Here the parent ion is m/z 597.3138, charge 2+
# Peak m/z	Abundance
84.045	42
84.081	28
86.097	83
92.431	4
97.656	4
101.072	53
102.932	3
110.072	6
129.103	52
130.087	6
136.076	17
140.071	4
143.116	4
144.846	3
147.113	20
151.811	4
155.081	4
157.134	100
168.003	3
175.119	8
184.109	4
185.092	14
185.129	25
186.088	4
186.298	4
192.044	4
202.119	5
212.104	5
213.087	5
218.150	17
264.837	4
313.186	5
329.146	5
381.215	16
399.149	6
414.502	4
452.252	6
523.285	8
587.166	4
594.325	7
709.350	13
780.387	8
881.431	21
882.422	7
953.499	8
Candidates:
1. AIQTADAAAYAK 0.99
Mods: none
Calculated monoisotopic mass: 1192.6088 Da
Precursor error: +3.6 ppm
Matched intensity: 81%
Taxon: Sordaria macrospora
Annotated peaks: 157.134 -> a2, 86.097 -> immonium L/I, 101.072 -> immonium Q, 129.103 -> y1-H2O, 84.045 -> immonium Q-NH3, 84.081 -> immonium K-NH3, 185.129 -> b2, 881.431 -> y9, 147.113 -> y1, 218.150 -> y2, 136.076 -> immonium Y, 381.215 -> y3, 709.350 -> y7, 780.387 -> y8, 523.285 -> y5, 594.325 -> y6, 130.087 -> y1-NH3, 452.252 -> y4, 329.146 -> int. ADAA, 313.186 -> b3

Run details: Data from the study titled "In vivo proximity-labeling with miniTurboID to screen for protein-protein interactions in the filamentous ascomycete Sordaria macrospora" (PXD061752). This sample is of Sordaria macrospora origin. Mycelium grown 3 days in BMM, biotin pulse; lysis, Strep-Tactin affinity capture of biotinylated proteins, SDS-PAGE, in-gel trypsin digestion, C18 StageTips; nanoLC C18 on Q Exactive HF, data-dependent top10 HCD; MaxQuant LFQ. Experimental condition: material: mycelium, biotin affinity-enriched proteins; medium: Biomalt maize medium. Proteolysis was carried out with trypsin. Acquired on Q Exactive HF. Multiply charged fragments may be listed at their singly charged m/z, since the data were charge-deconvoluted.